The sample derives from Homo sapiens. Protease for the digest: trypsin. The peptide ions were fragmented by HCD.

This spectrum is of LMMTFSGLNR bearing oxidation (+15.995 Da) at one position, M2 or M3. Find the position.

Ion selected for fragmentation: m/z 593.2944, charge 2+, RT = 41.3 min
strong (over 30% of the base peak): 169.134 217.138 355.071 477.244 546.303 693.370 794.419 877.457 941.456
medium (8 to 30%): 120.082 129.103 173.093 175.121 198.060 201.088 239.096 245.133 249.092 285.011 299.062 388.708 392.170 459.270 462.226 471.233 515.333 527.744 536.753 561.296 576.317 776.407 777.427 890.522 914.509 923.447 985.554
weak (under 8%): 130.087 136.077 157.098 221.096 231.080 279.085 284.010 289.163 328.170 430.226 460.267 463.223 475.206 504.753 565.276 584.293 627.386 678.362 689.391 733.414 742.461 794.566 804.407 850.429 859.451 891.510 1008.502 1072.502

A modification at M3 accounts for b2 at 245.133, y8²⁺ at 471.233 and y8 at 941.456, whereas one at M2 does not. The modification is assigned to M3: LMM[+15.9949]TFSGLNR.

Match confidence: very strong, 99%
Annotation: 175.121 [y1 +R]; 289.163 [y2 +N]; 459.270 [y4 +GL]; 546.303 [y5 +S]; 693.370 [y6 +F]; 794.419 [y7 +T]; 941.456 [y8 +M[+15.9949]]; 471.233 [y8²⁺]; 1072.502 [y9 +M]; 536.753 [y9²⁺]; 245.133 [b2 +LM]; 392.170 [b3 +M[+15.9949]]; 776.407 [y7-H2O]; 388.708 [y7-H2O²⁺]; 877.457 [y8-CH4SO]; 923.447 [y8-H2O]; 462.226 [y8-H2O²⁺]; 1008.502 [y9-CH4SO]; 504.753 [y9-CH4SO²⁺]; 527.744 [y9-H2O²⁺]; 328.170 [b3-CH4SO]; 475.206 [b4-H2O]; 217.138 [a2]; 561.296 [precursor-CH4SO²⁺]; 584.293 [precursor-H2O²⁺]; 221.096 [internal-M[+15.9949]T-CO]; 231.080 [internal-M[+15.9949]T-H2O]; 249.092 [internal-M[+15.9949]T]; 279.085 [internal-MM[+15.9949]]; 120.082 [immonium F]